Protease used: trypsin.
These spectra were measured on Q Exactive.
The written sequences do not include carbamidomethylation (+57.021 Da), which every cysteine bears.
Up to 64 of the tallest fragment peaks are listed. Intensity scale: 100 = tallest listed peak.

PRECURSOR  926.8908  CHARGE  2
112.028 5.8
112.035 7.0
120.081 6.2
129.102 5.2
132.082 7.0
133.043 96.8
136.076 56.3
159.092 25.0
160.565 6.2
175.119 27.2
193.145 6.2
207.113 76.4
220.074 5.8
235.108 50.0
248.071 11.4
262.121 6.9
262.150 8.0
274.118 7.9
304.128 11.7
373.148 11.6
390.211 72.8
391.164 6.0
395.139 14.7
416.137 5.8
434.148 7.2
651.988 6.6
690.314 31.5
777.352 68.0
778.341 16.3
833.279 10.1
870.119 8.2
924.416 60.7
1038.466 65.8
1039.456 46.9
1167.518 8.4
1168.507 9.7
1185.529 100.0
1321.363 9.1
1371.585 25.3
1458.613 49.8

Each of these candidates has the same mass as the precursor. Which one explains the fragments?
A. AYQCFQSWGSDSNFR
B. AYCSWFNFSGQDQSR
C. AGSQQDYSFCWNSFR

Answer B: AYCSWFNFSGQDQSR.

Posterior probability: 0.99
Assigned peaks: 120.081 = immonium F; 133.043 = immonium C(cam); 136.076 = immonium Y; 159.092 = immonium W; 175.119 = y(1); 207.113 = a(2); 220.074 = CS-CO internal; 235.108 = b(2); 248.071 = CS internal; 262.150 = y(2); 274.118 = SW internal; 390.211 = y(3); 395.139 = b(3); 416.137 = CSW-H2O internal; 434.148 = CSW internal; 690.314 = y(6); 777.352 = y(7); 924.416 = y(8); 1038.466 = y(9); 1167.518 = y(10)-H2O; 1168.507 = y(10)-NH3; 1185.529 = y(10); 1371.585 = y(11); 1458.613 = y(12)